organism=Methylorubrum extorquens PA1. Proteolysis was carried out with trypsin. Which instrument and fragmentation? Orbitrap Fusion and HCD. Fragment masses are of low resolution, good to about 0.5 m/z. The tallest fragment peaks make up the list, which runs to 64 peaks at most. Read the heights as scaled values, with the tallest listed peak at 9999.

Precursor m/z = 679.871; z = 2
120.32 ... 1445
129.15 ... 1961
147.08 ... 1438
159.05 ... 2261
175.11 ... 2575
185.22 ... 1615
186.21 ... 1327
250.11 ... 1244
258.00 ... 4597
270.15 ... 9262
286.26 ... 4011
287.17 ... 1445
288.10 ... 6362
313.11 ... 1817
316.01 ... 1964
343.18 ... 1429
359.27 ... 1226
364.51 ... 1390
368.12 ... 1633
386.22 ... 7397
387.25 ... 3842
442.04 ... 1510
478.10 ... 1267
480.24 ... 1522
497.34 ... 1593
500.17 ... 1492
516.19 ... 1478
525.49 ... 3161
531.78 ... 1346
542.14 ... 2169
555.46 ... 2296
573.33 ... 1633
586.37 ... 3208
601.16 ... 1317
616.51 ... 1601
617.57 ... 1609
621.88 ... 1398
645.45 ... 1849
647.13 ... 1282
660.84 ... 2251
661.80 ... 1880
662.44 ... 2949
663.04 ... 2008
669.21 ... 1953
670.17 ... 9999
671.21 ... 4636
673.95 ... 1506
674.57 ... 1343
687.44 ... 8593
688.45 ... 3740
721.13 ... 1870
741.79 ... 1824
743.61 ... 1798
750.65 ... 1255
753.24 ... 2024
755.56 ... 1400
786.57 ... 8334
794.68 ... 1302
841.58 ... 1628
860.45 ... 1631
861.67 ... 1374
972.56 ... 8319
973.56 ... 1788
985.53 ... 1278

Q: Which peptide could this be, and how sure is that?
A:
1) SSLVWVTAEPAAK 99%

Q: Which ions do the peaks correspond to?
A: y1-18 129.15 | a2 or y1 147.08 | Imm-W 159.05 | b2 175.11 | b3-18 270.15 | b3 288.10 | a4 359.27 | y4 386.22 | y5-18 497.34 | b5 573.33 | y6 586.37 | y7 687.44 | y7 isotope 688.45 | y8 786.57 | y9 972.56

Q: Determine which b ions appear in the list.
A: b2, b3 and b5.

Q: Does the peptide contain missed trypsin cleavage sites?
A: The peptide contains none.